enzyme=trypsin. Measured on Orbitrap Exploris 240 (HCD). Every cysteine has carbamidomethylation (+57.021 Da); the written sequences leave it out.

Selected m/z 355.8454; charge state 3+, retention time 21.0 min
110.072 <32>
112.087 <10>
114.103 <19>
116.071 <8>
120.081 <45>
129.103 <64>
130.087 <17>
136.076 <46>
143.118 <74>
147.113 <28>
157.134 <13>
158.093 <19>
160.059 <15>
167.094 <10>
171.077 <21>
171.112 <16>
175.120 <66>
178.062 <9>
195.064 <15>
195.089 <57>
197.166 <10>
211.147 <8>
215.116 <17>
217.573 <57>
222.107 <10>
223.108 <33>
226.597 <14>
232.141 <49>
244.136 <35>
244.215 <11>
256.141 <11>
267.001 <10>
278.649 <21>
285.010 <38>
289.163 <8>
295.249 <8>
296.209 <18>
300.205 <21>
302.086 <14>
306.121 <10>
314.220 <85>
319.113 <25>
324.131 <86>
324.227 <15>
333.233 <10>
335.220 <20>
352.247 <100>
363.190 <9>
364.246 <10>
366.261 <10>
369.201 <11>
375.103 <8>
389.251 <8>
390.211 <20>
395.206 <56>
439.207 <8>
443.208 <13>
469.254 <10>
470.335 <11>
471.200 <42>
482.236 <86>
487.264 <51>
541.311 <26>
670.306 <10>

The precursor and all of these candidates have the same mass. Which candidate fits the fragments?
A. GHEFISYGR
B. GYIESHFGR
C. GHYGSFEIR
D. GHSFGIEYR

GHEFISYGR, listed as A. Matched b and y ions stand at 7 for A, 2 for B, 2 for C and 2 for D.

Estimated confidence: 99%
Fragment assignments: 175.120 y1, 232.141 y2, 395.206 y3, 482.236 y4, 195.089 b2, 324.131 b3, 471.200 b4, 158.093 y1-NH3, 215.116 y2-NH3, 363.190 y6-NH3²⁺, 306.121 b3-H2O, 167.094 a2, 443.208 a4, 110.072 imm. H, 112.087 imm. R-NH3, 120.081 imm. F, 136.076 imm. Y